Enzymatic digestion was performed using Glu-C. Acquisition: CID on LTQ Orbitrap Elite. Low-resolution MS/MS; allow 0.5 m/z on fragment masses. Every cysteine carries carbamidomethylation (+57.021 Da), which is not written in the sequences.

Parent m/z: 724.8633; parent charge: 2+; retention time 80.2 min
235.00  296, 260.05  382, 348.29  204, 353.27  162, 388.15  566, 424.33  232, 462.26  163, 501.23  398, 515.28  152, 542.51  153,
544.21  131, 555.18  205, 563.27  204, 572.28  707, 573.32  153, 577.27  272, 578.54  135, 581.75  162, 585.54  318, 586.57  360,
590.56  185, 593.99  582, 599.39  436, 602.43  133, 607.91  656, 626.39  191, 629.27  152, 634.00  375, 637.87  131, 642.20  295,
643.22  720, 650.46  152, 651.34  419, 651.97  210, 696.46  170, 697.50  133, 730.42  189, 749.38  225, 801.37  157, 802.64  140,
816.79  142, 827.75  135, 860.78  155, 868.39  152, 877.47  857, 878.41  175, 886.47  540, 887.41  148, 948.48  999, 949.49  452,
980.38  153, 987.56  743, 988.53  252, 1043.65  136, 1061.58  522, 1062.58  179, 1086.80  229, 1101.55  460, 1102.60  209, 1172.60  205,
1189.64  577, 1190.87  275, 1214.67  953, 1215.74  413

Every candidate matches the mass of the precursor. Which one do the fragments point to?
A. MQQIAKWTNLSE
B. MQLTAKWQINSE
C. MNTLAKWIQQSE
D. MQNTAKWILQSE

A, i.e. MQQIAKWTNLSE. The b and y ion matches total 19 for A, 9 for B, 8 for C and 9 for D.

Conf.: near certain, 99%
Peak labels: y(2)+ 235.00, b(2)+ 260.05, y(3)+ 348.29, b(3)+ 388.15, y(4)+ 462.26, b(4)+ 501.23, a(5)+ 544.21, b(5)-NH3+ 555.18, y(5)+ 563.27, b(5)+ 572.28, b(5)+ isotope 573.32, b(10)++ 607.91, b(11)++ 651.34, y(6)+ 749.38, b(7)-H2O+ 868.39, y(7)+ 877.47, y(7)+ isotope 878.41, b(7)+ 886.47, b(7)+ isotope 887.41, y(8)+ 948.48, y(8)+ isotope 949.49, b(8)+ 987.56, b(8)+ isotope 988.53, y(9)+ 1061.58, y(9)+ isotope 1062.58, b(9)+ 1101.55, b(9)+ isotope 1102.60, y(10)-NH3+ 1172.60, y(10)+ 1189.64, b(10)+ 1214.67, b(10)+ isotope 1215.74